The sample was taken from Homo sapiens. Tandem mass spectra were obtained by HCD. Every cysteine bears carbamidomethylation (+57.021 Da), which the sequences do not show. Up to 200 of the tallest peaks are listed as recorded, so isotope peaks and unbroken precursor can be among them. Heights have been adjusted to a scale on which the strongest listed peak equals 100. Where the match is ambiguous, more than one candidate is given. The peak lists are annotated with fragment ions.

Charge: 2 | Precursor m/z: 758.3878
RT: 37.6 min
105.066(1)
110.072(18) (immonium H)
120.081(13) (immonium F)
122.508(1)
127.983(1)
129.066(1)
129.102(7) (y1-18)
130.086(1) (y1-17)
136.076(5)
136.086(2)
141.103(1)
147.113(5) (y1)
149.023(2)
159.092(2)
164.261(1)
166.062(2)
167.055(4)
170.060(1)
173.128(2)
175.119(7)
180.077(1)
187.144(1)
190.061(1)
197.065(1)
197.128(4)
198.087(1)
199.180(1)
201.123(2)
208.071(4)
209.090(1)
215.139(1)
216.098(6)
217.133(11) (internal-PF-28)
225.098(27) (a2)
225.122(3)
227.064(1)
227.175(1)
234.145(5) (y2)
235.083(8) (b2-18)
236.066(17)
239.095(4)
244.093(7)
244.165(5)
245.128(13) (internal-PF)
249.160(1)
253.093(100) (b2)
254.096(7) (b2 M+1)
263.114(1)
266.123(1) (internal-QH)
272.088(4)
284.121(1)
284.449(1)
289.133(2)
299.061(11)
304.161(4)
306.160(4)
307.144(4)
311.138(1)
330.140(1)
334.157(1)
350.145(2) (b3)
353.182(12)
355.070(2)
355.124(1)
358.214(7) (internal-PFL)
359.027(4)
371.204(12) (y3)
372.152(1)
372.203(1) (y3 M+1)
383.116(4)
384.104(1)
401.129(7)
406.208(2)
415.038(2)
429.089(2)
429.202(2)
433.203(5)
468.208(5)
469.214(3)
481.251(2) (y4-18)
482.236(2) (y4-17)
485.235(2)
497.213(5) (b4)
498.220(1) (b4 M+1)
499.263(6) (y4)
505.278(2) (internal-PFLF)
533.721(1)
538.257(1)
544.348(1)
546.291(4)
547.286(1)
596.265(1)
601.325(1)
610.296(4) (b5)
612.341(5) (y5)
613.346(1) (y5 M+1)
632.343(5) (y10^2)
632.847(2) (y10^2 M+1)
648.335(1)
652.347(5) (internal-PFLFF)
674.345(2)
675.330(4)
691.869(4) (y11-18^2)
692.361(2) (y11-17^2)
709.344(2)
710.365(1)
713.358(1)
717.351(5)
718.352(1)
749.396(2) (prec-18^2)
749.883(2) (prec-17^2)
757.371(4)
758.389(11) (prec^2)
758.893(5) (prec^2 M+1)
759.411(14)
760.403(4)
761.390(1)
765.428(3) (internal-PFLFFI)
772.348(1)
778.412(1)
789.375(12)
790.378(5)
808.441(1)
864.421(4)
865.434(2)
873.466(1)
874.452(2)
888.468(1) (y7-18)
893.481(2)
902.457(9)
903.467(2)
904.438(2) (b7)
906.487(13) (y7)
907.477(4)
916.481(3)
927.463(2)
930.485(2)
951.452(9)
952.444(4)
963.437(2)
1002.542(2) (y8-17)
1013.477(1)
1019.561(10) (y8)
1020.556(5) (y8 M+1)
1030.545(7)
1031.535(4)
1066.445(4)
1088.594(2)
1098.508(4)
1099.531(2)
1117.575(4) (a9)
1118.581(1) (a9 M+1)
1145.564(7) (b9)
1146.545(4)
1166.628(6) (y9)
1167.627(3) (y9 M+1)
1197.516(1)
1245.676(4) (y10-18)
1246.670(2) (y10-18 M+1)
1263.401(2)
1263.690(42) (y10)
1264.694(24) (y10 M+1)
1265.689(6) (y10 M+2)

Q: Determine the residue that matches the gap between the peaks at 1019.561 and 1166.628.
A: Spacing 147.067 -> phenylalanine (F), residue mass 147.068.

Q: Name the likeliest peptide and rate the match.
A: DHPFLFFIQHSK
Conf.: 99%

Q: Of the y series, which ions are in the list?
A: y1, y2, y3, y4, y5, y7, y8, y9 and y10.

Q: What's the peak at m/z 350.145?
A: m/z 350.145 represents b3, namely the first 3 residues (DHP), charge 1+.

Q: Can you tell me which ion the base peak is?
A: For m/z 253.093, the assignment is b2: the first 2 residues (DH), charge 1+.